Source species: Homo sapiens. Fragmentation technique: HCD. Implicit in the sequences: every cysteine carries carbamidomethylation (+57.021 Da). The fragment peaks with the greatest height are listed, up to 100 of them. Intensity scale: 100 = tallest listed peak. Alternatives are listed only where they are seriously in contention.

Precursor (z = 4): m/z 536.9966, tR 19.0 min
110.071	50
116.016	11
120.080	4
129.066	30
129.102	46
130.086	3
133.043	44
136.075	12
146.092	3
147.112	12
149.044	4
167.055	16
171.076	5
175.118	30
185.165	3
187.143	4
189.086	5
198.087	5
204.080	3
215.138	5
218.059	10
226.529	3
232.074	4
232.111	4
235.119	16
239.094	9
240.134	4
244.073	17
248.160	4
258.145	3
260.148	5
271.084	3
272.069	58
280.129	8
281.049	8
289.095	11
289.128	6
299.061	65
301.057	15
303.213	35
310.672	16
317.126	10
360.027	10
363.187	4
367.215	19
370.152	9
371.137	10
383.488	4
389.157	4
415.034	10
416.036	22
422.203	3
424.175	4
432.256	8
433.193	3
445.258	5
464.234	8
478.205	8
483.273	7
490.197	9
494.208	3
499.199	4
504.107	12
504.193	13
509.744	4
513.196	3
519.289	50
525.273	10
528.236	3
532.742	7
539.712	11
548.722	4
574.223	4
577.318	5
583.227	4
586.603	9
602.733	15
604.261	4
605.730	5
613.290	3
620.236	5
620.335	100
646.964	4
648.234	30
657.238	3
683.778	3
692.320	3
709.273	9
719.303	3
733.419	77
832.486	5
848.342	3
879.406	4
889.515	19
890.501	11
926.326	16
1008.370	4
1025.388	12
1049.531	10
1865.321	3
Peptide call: QCVPHDQCACGVLTSEKR
Confidence: firm
Modified residues: only the fixed ones; Elemental formula: C85H141N29O30S3; Monoisotopic mass: 2143.9561 Da; Protein: Vitamin K-dependent protein Z (PROZ, P22891); Protein positions: 164-181; Taxon: Homo sapiens; Residues the ladder does not order: Q1-C2, P4-C8
Identified fragments: 175.118: y1, 303.213: y2, 432.256: y3, 519.289: y4, 260.148: y4 2+, 620.335: y5, 310.672: y5 2+, 733.419: y6, 367.215: y6 2+, 832.486: y7, 889.515: y8, 445.258: y8 2+, 1049.531: y9, 525.273: y9 2+, 879.406: y15 2+, 586.603: y15 3+, 289.095: b2, 1025.388: b8, 513.196: b8 2+, 548.722: b9 2+, 657.238: b11 2+, 271.084: b2-H2O, 272.069: b2-NH3, 370.152: b3-H2O, 371.137: b3-NH3, 604.261: b5-H2O, 719.303: b6-H2O, 848.342: b7-NH3, 424.175: b7-H2O 2+, 1008.370: b8-NH3, 504.193: b8-H2O 2+, 539.712: b9-H2O 2+, 648.234: b11-H2O 2+, 532.742: parent-NH3 4+, 171.076: int(TS-H2O), 187.143: int(LT-CO), 189.086: int(TS), 204.080: int(CA-CO), 215.138: int(LT), 218.059: int(CG), 232.074: int(CA), 235.119: int(PH), 240.134: int(EK-H2O), 258.145: int(EK), 317.126: int(CGV), 478.205: int(PHDQ), 709.273: int(PHDQCA), 110.071: imm. H, 133.043: imm. C(cam)